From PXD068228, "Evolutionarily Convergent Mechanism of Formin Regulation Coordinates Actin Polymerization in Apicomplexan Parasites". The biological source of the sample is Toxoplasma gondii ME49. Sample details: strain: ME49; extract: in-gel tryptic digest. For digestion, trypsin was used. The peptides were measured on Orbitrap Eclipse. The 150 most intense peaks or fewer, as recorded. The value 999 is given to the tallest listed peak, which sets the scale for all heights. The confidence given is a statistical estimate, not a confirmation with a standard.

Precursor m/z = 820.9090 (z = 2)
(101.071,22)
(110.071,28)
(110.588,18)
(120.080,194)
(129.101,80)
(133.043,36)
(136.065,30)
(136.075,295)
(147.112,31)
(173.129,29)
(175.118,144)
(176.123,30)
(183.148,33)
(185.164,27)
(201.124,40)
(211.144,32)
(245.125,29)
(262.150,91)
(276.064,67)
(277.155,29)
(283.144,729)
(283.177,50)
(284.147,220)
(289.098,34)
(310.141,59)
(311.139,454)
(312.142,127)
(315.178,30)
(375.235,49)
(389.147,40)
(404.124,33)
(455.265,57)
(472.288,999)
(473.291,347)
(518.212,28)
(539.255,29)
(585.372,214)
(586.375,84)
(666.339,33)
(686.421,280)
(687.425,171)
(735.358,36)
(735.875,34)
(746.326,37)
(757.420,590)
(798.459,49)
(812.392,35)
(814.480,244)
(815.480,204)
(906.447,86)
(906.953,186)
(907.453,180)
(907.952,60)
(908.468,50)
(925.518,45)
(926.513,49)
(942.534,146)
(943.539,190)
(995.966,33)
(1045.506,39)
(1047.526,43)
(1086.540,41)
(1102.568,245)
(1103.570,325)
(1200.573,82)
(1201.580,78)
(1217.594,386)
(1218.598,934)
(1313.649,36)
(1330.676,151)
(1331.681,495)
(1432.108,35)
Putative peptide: FYIDC[+57.0215]QQTLPLSR - 99%
Mods: carbamidomethylation on C5; Formula: C73H113N19O22S; Precursor mass error: +0.4 ppm; Explained intensity: 66%; Bonds covered: 11 of 12; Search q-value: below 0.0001; Protein's organism: Toxoplasma gondii
Fragment assignments: [(175.12, "y1"), (262.15, "y2"), (375.24, "y3"), (472.29, "y4"), (585.37, "y5"), (686.42, "y6"), (814.48, "y7"), (942.53, "y8"), (1102.57, "y9"), (1217.59, "y10"), (1330.68, "y11"), (311.14, "b2"), (539.26, "b4"), (245.13, "y2-NH3"), (455.27, "y4-NH3"), (925.52, "y8-NH3"), (1200.57, "y10-NH3"), (1313.65, "y11-NH3"), (283.14, "a2"), (812.39, "precursor-NH3++"), (173.13, "int. LS-CO"), (183.15, "int. LP-CO"), (201.12, "int. LS"), (211.14, "int. LP"), (276.06, "int. DC[+57.0215]"), (277.16, "int. YI"), (289.10, "int. C[+57.0215]Q"), (389.15, "int. IDC[+57.0215]"), (404.12, "int. DC[+57.0215]Q"), (101.07, "immonium Q"), (120.08, "immonium F"), (133.04, "immonium C(cam)"), (136.08, "immonium Y"), (176.12, "y1 isotope"), (284.15, "a2 isotope"), (312.14, "b2 isotope"), (473.29, "y4 isotope"), (586.38, "y5 isotope"), (687.43, "y6 isotope"), (815.48, "y7 isotope"), (926.51, "y8-NH3 isotope"), (1103.57, "y9 isotope"), (1201.58, "y10-NH3 isotope")]